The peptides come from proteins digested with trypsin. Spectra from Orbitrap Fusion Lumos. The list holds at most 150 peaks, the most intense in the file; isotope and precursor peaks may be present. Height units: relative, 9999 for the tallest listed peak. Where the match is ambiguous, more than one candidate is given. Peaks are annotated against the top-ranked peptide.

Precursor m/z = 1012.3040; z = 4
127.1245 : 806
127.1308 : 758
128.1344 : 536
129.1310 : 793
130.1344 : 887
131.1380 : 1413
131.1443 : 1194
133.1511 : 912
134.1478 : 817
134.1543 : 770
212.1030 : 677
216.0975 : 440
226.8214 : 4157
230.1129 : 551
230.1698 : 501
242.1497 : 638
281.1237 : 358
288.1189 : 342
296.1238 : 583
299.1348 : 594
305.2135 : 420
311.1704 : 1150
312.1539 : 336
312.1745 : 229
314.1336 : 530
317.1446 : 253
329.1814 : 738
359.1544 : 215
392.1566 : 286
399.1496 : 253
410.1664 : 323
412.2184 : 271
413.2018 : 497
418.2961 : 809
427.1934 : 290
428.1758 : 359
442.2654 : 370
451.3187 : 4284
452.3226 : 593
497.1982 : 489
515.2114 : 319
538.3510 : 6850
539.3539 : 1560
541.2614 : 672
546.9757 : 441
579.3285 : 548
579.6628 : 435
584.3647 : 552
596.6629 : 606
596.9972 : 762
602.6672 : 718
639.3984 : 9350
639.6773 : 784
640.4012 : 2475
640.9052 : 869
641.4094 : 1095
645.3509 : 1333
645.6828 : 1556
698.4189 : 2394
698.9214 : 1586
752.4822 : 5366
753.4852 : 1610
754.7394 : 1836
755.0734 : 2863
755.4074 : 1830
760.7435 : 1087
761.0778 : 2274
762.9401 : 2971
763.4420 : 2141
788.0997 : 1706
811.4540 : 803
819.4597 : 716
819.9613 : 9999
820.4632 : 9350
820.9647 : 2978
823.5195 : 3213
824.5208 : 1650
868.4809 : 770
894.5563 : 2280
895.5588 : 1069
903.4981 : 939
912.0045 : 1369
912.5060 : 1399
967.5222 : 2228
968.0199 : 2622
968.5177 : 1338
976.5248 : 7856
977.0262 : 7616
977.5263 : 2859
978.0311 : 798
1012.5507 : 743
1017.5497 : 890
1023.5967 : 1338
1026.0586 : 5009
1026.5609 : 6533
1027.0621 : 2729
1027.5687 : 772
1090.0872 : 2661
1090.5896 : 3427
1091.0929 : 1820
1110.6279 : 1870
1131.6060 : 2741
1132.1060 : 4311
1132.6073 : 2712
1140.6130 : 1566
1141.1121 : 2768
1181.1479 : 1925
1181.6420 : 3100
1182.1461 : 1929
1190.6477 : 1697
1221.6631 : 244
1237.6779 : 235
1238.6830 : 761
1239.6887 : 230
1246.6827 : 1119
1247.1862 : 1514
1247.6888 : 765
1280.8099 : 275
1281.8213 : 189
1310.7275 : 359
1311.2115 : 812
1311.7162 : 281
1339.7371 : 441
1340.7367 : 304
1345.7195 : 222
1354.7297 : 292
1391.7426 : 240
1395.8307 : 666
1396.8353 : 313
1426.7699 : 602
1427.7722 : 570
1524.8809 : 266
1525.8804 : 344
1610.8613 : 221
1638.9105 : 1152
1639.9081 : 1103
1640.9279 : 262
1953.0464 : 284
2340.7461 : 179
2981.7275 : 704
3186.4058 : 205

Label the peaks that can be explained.
y1 451.3187, y2 538.3510, y3 639.3984, y4 752.4822, y5 823.5195, y6 894.5563, y7 1023.5967, y8 1110.6279, y9 1238.6830, y10 1339.7371, y11 1426.7699, b1 418.2961, b5²⁺ 584.3647, b6 1280.8099, b7 1395.8307, b7²⁺ 698.4189, b8 1524.8809, b8²⁺ 762.9401, b9 1638.9105, b9²⁺ 819.9613, b10²⁺ 868.4809, b11²⁺ 912.0045, b12²⁺ 976.5248, b13²⁺ 1026.0586, b14²⁺ 1090.0872, b15²⁺ 1140.6130, b17²⁺ 1246.6827, b18²⁺ 1310.7275, y9-NH3 1221.6631, b9-NH3²⁺ 811.4540, b11-NH3²⁺ 903.4981, b12-H2O²⁺ 967.5222, b13-NH3²⁺ 1017.5497, b15-H2O²⁺ 1131.6060, b15-NH3²⁺ 1132.1060, b16-H2O²⁺ 1181.1479, b16-NH3²⁺ 1181.6420, b17-H2O²⁺ 1237.6779, b19-NH3²⁺ 1345.7195, NP internal 212.1030, QS internal 216.0975, QT internal 230.1129, LQ internal 242.1497, NPS-H2O internal 281.1237, SEA internal 288.1189, PSE-H2O internal 296.1238, NPS internal 299.1348, VQT-H2O internal 311.1704, PSE internal 314.1336, QST internal 317.1446, VQT internal 329.1814, SEAA internal 359.1544, PSEV internal 413.2018, ENPS internal 428.1758, QTVL internal 442.2654, PSEVQ internal 541.2614, tag ion 305.2135, reporter 127.1245, reporter 127.1308, reporter 128.1344, reporter 129.1310, reporter 130.1344, reporter 131.1380, reporter 131.1443, reporter 133.1511, reporter 134.1478, reporter 134.1543, VQT-H2O internal isotope 312.1745, y1 isotope 452.3226, y2 isotope 539.3539, y3 isotope 640.4012, y3 2nd isotope 641.4094, b7²⁺ isotope 698.9214, y4 isotope 753.4852, b8²⁺ isotope 763.4420, b9²⁺ isotope 820.4632, b9²⁺ 2nd isotope 820.9647, y5 isotope 824.5208, y6 isotope 895.5588, b11²⁺ isotope 912.5060, b12-H2O²⁺ isotope 968.0199, b12-H2O²⁺ 2nd isotope 968.5177, b12²⁺ isotope 977.0262, b12²⁺ 2nd isotope 977.5263, b12²⁺ 3rd isotope 978.0311, b13²⁺ isotope 1026.5609, b13²⁺ 2nd isotope 1027.0621, b13²⁺ 3rd isotope 1027.5687, b14²⁺ isotope 1090.5896, b14²⁺ 2nd isotope 1091.0929, b15-NH3²⁺ isotope 1132.6073, b15²⁺ isotope 1141.1121, b16-NH3²⁺ isotope 1182.1461, y9 isotope 1239.6887, b17²⁺ isotope 1247.1862, b17²⁺ 2nd isotope 1247.6888, b6 isotope 1281.8213, y10 isotope 1340.7367, b7 isotope 1396.8353, y11 isotope 1427.7722, b8 isotope 1525.8804, b9 isotope 1639.9081

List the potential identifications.
  [+304.2071]-IK[+304.2071]SETLDENPSEVQTVLQSTQSEAALTSK[+304.2071] (0.99)